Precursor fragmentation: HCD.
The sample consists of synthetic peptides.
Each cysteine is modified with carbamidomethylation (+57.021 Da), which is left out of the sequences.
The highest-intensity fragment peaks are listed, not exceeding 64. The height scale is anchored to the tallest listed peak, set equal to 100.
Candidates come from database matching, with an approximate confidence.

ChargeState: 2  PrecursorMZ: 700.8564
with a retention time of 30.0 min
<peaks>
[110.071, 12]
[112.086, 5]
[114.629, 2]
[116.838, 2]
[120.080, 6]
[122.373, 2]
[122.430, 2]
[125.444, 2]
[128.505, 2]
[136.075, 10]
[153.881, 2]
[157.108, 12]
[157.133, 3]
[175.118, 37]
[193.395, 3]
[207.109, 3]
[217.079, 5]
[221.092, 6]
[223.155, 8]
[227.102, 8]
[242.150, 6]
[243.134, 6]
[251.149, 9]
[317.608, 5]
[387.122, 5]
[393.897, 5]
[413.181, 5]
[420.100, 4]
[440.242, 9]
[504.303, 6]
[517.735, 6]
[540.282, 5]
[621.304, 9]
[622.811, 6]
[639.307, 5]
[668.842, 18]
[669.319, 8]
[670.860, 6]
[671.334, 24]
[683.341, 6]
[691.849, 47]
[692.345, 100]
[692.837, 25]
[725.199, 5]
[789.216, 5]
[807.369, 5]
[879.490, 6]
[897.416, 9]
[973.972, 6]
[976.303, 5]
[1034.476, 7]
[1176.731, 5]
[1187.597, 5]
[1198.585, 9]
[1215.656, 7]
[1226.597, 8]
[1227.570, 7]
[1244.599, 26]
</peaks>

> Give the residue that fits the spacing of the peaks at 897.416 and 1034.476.
With a residue mass of 137.059, histidine (H) matches the gap of 137.060.

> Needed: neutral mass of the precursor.
The expression (m/z − 1.00728) × 2 evaluates to 1399.698 Da.

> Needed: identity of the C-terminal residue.
Residue: arginine (R).

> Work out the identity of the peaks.
175.118 [y1 +R], 621.304 [y5], 897.416 [y7 +FE], 1034.476 [y8 +H], 517.735 [y8^2+], 1244.599 [y10 +PL], 622.811 [y10^2+], 504.303 [b4], 879.490 [b7 +FEV], 440.242 [b7^2+], 1226.597 [b10 +MSE], 157.108 [y1-H2O], 1227.570 [y10-NH3], 540.282 [b9-H2O^2+], 691.849 [precursor-H2O^2+], 692.345 [precursor-NH3^2+], 223.155 [internal-LH-CO], 251.149 [internal-LH], 110.071 [imm H], 112.086 [imm R-NH3], 120.080 [imm F]

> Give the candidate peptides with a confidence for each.
RPLHFEVMSER
Estimated confidence: 0.98